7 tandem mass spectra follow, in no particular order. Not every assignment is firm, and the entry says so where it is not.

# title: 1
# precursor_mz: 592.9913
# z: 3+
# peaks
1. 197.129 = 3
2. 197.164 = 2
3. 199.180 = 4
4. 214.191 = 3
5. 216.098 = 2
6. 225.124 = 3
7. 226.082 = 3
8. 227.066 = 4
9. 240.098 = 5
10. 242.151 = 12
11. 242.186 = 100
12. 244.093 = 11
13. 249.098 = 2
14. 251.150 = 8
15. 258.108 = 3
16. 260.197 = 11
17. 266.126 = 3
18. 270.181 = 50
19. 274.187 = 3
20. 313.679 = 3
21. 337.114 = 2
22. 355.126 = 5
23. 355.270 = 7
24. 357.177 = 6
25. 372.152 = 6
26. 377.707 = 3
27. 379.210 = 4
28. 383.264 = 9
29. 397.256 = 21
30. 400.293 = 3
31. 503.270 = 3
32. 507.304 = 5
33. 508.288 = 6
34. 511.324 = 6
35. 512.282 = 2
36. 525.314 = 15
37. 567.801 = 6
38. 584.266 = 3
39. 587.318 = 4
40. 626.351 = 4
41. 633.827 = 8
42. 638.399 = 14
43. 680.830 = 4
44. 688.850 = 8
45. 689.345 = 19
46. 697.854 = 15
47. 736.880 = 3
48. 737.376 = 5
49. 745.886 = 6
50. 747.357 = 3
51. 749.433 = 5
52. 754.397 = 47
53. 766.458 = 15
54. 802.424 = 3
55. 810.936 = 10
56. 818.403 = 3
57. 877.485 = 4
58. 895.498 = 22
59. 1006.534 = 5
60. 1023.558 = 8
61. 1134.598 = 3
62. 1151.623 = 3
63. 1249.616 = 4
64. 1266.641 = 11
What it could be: {"K(+27.99)LIQDQQEQIQHLK": "45%", "(+27.99)-KLIQDQQEQIQHLK": "45%"}
The peaks do not settle the modification site.
Matched peaks for the leading candidate: int QD-CO 216.098, int QE-H2O 240.098, int IQ 242.151, a2 242.186, int QD 244.093, int HL 251.150, int QE 258.108, y2 260.197, int QH 266.126, b2 270.181, b5++ 313.679, a3 355.270, int IQD 357.177, int QDQ 372.152, b6++ 377.707, int IQH 379.210, b3 383.264, y3 397.256, y12+++ 503.270, y4-H2O 507.304, y4-NH3 508.288, b4 511.324, y8++ 512.282, y4 525.314, y9-NH3++ 567.801, precursor-NH3+++ 587.318, b5 626.351, y10++ 633.827, y5 638.399, y11-H2O++ 688.850, y11-NH3++ 689.345, y11++ 697.854, b6-NH3 737.376, y12-NH3++ 745.886, y6-NH3 749.433, y6 766.458, y13-NH3++ 802.424, y13++ 810.936, y7-H2O 877.485, y7 895.498, y8-NH3 1006.534, y8 1023.558, y9-NH3 1134.598, y9 1151.623, y10-NH3 1249.616, y10 1266.641

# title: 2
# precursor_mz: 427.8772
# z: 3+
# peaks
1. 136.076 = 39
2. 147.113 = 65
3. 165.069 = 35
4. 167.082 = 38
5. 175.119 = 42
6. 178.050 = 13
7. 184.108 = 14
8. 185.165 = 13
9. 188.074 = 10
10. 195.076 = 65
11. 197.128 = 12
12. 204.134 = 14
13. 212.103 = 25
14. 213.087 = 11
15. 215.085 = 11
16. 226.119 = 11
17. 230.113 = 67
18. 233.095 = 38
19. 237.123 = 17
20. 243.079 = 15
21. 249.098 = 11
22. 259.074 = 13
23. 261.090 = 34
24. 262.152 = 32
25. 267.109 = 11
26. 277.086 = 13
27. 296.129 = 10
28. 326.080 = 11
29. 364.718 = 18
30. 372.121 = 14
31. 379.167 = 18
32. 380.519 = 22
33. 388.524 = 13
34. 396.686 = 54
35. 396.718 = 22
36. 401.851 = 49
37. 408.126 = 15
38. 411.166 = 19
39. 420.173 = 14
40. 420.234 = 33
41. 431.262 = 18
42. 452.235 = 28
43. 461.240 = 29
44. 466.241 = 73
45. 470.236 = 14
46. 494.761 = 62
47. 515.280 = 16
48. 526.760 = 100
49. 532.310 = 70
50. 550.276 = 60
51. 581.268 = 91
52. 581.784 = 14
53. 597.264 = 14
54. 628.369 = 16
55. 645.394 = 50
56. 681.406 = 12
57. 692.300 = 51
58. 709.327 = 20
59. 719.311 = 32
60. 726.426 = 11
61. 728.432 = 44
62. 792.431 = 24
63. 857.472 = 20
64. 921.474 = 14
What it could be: {"TQMEMLTK(+57.02)DK": "25%", "TQMEM(+57.02)LTKDK": "10%"}
The peaks do not settle the modification site.
Matched peaks for the leading candidate: y1 147.113, b2-H2O 212.103, b2-NH3 213.087, b2 230.113, y6++ 396.718, y7-H2O++ 452.235, y7++ 461.240, int LTK(+57.02)D 515.280, y8++ 526.760, y9-H2O++ 581.784, y6 792.431, y7 921.474

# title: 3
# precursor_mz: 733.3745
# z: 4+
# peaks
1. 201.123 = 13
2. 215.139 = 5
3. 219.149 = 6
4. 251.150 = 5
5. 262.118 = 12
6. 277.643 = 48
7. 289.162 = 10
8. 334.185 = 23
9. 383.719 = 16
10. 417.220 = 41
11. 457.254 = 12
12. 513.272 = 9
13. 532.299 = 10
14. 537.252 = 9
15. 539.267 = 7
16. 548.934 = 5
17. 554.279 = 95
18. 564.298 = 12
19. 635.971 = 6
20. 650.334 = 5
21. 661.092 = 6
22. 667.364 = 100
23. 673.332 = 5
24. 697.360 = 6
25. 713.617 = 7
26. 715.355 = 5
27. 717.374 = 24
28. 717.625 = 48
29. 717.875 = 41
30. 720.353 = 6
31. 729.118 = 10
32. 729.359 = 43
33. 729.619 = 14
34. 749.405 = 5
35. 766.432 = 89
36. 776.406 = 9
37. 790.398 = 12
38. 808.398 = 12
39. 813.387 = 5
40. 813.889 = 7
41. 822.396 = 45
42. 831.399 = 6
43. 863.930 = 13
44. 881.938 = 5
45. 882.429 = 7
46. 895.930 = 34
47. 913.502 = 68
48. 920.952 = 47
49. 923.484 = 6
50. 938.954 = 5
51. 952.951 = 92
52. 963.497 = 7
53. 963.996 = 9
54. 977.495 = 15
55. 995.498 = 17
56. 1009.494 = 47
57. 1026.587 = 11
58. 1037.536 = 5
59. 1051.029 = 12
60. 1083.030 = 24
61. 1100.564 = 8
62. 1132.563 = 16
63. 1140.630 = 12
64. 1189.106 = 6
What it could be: {"VTMLRPK(+57.02)EDENSWFNLFVIHQNR": "45%", "VTM(+57.02)LRPKEDENSWFNLFVIHQNR": "10%", "VTMLRPKE(+57.02)DENSWFNLFVIHQNR": "5%"}
The peaks do not settle the modification site.
Matched peaks for the leading candidate: b2 201.123, int IH 251.150, int FN 262.118, y4++ 277.643, y2 289.162, y5++ 334.185, y6++ 383.719, y3 417.220, y7++ 457.254, y4-NH3 537.252, y4 554.279, b9++ 564.298, y5-NH3 650.334, y5 667.364, b16+++ 673.332, b12-H2O++ 720.353, precursor-NH3++++ 729.118, b12++ 729.359, y6-NH3 749.405, y6 766.432, b13-H2O++ 813.387, b13-NH3++ 813.889, b13++ 822.396, b14++ 895.930, y7 913.502, b15++ 952.951, precursor+++ 977.495, b16++ 1009.494, y8 1026.587, b17++ 1083.030, b18++ 1132.563, y9 1140.630, b19++ 1189.106

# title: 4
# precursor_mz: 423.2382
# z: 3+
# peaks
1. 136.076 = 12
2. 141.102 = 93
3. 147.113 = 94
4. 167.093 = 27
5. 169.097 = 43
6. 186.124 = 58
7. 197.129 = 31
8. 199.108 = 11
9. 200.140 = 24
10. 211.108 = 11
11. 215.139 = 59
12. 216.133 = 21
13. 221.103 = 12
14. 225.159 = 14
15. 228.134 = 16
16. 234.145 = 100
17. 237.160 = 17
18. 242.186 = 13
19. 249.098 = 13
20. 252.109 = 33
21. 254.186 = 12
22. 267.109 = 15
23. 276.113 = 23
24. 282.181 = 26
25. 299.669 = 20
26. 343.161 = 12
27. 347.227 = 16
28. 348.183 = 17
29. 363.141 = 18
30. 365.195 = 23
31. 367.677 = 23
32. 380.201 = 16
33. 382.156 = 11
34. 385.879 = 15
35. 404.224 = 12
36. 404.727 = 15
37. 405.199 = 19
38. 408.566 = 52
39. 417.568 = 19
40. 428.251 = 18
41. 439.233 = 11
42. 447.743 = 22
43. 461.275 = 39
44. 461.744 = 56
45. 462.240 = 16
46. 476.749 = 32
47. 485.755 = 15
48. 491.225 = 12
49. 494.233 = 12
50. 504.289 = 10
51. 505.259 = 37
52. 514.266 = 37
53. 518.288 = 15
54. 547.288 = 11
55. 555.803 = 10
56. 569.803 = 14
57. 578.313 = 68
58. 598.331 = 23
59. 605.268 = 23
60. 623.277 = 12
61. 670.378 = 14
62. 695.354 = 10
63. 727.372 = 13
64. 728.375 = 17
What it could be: {"LKE(+57.02)IEHNLSK": "50%", "LK(+57.02)EIEHNLSK": "20%"}
The peaks do not settle the modification site.
Matched peaks for the leading candidate: y1 147.113, y2-H2O 216.133, b2-NH3 225.159, y2 234.145, b2 242.186, y5++ 299.669, y3 347.227, int HNL 365.195, b6++ 404.224, b3 428.251, y4 461.275, int IEHN 494.233, y5 598.331, b5 670.378, y6 727.372

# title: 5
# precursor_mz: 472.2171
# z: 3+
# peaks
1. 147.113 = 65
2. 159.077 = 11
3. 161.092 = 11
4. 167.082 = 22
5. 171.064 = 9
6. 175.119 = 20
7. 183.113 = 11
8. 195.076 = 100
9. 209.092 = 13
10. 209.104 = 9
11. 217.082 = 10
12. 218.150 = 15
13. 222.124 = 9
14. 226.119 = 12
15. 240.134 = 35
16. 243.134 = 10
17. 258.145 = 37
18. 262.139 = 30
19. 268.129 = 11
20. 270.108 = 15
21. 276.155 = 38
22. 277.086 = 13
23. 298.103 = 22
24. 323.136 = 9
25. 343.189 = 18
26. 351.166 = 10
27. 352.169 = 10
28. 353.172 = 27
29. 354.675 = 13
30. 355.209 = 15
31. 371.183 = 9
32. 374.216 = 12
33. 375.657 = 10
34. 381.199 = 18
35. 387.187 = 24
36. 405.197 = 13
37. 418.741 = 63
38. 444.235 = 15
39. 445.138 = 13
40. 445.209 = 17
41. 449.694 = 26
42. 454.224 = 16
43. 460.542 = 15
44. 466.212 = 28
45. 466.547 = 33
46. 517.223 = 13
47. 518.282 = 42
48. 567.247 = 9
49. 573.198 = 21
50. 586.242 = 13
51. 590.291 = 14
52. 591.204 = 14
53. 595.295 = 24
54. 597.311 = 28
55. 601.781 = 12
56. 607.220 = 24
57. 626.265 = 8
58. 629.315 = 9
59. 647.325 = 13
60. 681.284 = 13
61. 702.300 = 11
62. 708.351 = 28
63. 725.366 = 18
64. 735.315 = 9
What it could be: {"(+57.02)-QEM(+15.99)EVQNQHAK": "40%", "QE(+57.02)M(+15.99)EVQNQHAK": "35%"}
The peaks do not settle the modification site.
Matched peaks for the leading candidate: y1 147.113, y2 218.150, b2-NH3 298.103, y6-NH3++ 354.675, y3 355.209, b3-NH3 445.138, precursor-H2O+++ 466.212, precursor-NH3+++ 466.547, b4-H2O 573.198, b4 591.204, y5 597.311, y6 725.366

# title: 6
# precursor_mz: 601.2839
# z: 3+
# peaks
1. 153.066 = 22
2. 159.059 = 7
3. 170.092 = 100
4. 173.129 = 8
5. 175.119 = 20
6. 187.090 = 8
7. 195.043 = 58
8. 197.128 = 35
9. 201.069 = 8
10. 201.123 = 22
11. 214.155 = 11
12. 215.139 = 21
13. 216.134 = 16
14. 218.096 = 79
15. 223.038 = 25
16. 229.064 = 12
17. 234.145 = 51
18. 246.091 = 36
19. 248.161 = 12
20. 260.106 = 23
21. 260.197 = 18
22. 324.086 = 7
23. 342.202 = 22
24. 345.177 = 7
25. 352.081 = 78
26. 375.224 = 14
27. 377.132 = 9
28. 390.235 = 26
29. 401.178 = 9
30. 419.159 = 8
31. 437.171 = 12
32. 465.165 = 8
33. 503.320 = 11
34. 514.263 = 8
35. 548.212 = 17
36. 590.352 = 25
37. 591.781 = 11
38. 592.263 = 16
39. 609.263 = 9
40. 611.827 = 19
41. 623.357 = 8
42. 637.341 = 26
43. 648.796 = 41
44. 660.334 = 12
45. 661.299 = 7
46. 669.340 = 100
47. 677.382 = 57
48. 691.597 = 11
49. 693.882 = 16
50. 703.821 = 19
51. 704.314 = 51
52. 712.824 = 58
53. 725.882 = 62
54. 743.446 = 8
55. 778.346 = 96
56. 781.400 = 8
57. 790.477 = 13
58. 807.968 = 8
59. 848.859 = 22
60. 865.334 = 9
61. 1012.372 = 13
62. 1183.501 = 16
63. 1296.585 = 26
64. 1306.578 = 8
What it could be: {"C(+47.98)AEIDREM(+15.99)ISSLGVSK": "85%"}
Matched peaks: a2 195.043, y2-H2O 216.134, b2 223.038, y2 234.145, a3 324.086, int SSLG 345.177, b3 352.081, y4 390.235, int DRE 401.178, a4 437.171, b4 465.165, y5 503.320, int EIDR 514.263, int DREM(+15.99) 548.212, y6 590.352, y11++ 611.827, y12-CH4SO++ 637.341, y12-H2O++ 660.334, y12++ 669.340, y7 677.382, y13-CH4SO++ 693.882, y13++ 725.882, y14-H2O++ 781.400, b7 865.334, b8 1012.372

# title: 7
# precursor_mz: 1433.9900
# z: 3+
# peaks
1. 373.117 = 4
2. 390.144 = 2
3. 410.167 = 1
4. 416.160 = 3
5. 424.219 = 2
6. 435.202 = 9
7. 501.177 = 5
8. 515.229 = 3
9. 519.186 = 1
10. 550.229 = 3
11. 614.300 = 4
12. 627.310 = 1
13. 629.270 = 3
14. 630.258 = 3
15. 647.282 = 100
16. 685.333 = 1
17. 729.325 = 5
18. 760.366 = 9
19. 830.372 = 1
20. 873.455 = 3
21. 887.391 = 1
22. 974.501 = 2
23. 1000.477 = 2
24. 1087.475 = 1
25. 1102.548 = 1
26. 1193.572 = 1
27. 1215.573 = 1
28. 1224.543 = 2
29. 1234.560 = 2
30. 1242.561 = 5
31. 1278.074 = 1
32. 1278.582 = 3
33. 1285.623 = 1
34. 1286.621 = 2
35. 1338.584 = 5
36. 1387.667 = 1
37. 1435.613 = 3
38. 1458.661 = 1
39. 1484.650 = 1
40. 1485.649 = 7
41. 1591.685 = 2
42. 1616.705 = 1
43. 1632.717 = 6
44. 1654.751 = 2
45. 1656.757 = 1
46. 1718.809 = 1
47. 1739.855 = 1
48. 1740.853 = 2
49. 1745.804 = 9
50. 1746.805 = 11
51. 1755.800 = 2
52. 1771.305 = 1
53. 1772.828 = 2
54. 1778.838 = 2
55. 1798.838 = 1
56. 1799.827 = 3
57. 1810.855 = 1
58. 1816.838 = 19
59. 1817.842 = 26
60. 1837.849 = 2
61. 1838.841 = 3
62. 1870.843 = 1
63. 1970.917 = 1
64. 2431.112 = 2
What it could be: {"LITEENEEEHNFFLAPGTC(+57.02)VVDTGITNS(+79.97)QTLIPDC(+57.02)QK": "95%"}
Matched peaks: int PDC(+57.02) 373.117, int PGTC(+57.02) 416.160, y3 435.202, int PDC(+57.02)Q 501.177, int PGTC(+57.02)V 515.229, y4 550.229, int PGTC(+57.02)VV 614.300, y5-H2O 629.270, y5-NH3 630.258, y5 647.282, y6 760.366, y7 873.455, y8 974.501, b9 1087.475, y9 1102.548, y22-H3PO4++ 1193.572, b21++ 1215.573, b10 1224.543, y22++ 1242.561, y23++ 1278.074, y23++ 13C 1278.582, y11-H3PO4 1285.623, y11-H3PO4 13C 1286.621, b11 1338.584, y12 1484.650, b12 1485.649, b13 1632.717, y14 1654.751, b14 1745.804, b14 13C 1746.805, y15 1755.800, b15-H2O 1798.838, b15-NH3 1799.827, b15 1816.838, b15 13C 1817.842, b17 1970.917

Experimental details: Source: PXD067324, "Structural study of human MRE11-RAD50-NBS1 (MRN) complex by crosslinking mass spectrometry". This one is from Homo sapiens. Crosslinking mass spectrometry of purified recombinant human MRE11-RAD50-NBS1 (MRN) complex bound to DNA in the presence of ATM, to support cryo-EM structural models of DNA end sensing. One crosslinked gel sample was injected twice with two stepped collision energy settings. MRN (Expi293F) with 80 bp dsDNA, ATP and ATM crosslinked with BS3, SDS-PAGE, in-gel trypsin digestion, C18 StageTips; EASY-nLC 1200 55 cm C18 column, Orbitrap Exploris 480 DDA top10, stepped HCD; xiSEARCH crosslink search. The enzyme used for digestion was trypsin. Spectrometer: Orbitrap Exploris 480. These are deconvoluted peaks, so an ion of higher charge, the precursor included, can appear at its 1+ m/z.